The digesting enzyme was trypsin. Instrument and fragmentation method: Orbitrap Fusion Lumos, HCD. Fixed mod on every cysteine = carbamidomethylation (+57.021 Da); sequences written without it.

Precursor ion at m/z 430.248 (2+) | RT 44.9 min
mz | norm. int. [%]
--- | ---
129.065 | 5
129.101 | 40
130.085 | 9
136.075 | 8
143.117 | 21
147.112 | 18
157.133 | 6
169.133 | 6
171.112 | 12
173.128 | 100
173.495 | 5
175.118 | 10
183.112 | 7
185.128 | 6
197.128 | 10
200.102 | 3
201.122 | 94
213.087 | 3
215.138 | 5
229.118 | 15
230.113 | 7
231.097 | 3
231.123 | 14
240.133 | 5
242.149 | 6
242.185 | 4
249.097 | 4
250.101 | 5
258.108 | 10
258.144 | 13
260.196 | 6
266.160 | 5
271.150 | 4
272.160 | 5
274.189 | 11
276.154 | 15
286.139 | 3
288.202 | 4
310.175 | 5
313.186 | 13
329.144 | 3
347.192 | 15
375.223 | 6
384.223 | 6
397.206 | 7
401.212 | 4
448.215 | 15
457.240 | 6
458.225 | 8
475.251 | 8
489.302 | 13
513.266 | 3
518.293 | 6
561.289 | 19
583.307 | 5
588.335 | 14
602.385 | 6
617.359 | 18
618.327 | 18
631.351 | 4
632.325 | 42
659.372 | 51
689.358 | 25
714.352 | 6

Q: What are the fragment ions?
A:
mz,ion
147.112,y1
276.154,y2
347.192,y3
475.251,y4
588.335,y5
659.372,y6
201.122,b2
272.160,b3
129.101,y1-H2O
130.085,y1-NH3
258.144,y2-H2O
457.240,y4-H2O
458.225,y4-NH3
183.112,b2-H2O
173.128,a2
157.133,internal-LA-CO
185.128,internal-LA
200.102,internal-QA
242.149,internal-LQ
313.186,internal-ALQ
329.144,internal-QAE
384.223,internal-ALQA

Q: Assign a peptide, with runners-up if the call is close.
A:
1. SLALQAEK 99%